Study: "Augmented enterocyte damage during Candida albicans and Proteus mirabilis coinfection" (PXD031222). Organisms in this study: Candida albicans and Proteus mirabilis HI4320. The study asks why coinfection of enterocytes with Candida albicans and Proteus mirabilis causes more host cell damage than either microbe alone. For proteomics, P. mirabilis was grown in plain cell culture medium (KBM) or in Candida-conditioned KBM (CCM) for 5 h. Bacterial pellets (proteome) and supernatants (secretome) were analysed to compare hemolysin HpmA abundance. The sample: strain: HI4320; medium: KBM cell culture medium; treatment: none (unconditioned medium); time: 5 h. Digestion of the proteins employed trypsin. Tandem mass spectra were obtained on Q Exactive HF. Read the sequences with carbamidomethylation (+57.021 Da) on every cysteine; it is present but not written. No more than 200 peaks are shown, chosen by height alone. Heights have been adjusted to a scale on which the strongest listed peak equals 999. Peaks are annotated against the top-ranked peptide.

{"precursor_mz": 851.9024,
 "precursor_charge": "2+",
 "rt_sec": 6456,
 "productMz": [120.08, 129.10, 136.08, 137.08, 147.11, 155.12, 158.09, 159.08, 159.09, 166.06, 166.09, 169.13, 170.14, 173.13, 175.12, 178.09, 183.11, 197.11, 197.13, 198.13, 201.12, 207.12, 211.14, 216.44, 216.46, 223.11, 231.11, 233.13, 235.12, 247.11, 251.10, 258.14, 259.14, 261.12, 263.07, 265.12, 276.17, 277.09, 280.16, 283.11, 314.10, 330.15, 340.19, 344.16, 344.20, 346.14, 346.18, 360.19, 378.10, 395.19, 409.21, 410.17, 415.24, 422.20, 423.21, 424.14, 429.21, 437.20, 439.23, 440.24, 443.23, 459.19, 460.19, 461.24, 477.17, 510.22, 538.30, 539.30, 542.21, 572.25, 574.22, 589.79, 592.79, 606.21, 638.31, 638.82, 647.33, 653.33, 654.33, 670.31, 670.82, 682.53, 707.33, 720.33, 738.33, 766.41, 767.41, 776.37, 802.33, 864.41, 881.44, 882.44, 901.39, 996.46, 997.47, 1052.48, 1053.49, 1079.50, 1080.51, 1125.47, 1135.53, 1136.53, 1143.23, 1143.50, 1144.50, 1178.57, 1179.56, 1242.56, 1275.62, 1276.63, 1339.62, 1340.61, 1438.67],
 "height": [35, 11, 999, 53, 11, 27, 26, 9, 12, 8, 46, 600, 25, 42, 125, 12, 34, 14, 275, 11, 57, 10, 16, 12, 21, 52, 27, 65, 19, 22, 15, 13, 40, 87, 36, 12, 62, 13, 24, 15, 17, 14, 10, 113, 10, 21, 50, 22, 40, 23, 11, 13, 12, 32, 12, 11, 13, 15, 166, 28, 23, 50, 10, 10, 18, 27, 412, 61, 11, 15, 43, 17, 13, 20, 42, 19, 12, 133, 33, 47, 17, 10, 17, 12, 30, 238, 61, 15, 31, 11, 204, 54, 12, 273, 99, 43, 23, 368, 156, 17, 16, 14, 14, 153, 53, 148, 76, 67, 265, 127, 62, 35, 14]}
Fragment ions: immonium Y (136.08), immonium Y isotope (137.08), y_1-NH3 (158.09), internal PV-CO (169.13), internal PV-CO isotope (170.14), a_2 (173.13), y_1 (175.12), b_2-H2O (183.11), internal PV (197.13), internal PV isotope (198.13), b_2 (201.12), internal SY-CO (223.11), internal YP-CO (233.13), internal VM(+15.99) (247.11), internal SY (251.10), y_2-NH3 (259.14), internal YP (261.12), internal M(+15.99)D (263.07), internal YT (265.12), y_2 (276.17), internal PVM(+15.99) (344.16), b_3-H2O (346.18), internal YPV (360.19), internal M(+15.99)DD (378.10), y_3-NH3 (422.20), y_3-NH3 isotope (423.21), y_3 (439.23), y_3 isotope (440.24), b_4-H2O (443.23), internal PVM(+15.99)D (459.19), internal PVM(+15.99)D isotope (460.19), b_4 (461.24), y_4 (538.30), y_4 isotope (539.30), y_9++ (572.25), internal PVM(+15.99)DD (574.22), y_11-CH4SO++ (638.31), y_11-CH4SO++ isotope (638.82), y_5 (653.33), y_5 isotope (654.33), y_11++ (670.31), y_11++ isotope (670.82), y_6 (766.41), y_6 isotope (767.41), y_7-NH3 (864.41), y_7 (881.44), y_7 isotope (882.44), y_8 (996.46), y_8 isotope (997.47), y_9-CH4SO (1079.50), y_9-CH4SO isotope (1080.51), y_9 (1143.50), y_9 isotope (1144.50), y_10-CH4SO (1178.57), y_10-CH4SO isotope (1179.56), y_10 (1242.56), y_11-CH4SO (1275.62), y_11-CH4SO isotope (1276.63), y_11 (1339.62)
Leading candidate: LSYPVM(+15.99)DDLDVYTR 99%
Molecular formula: C75H115N17O26S
Error: -1.0 ppm
Matched intensity: 87%
Cleavages seen: 12 of 13
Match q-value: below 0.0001
From protein: Outer membrane protein A (ompA, B4EVD6)
Location: 109-122
Precursor neutral mass: 1701.790 Da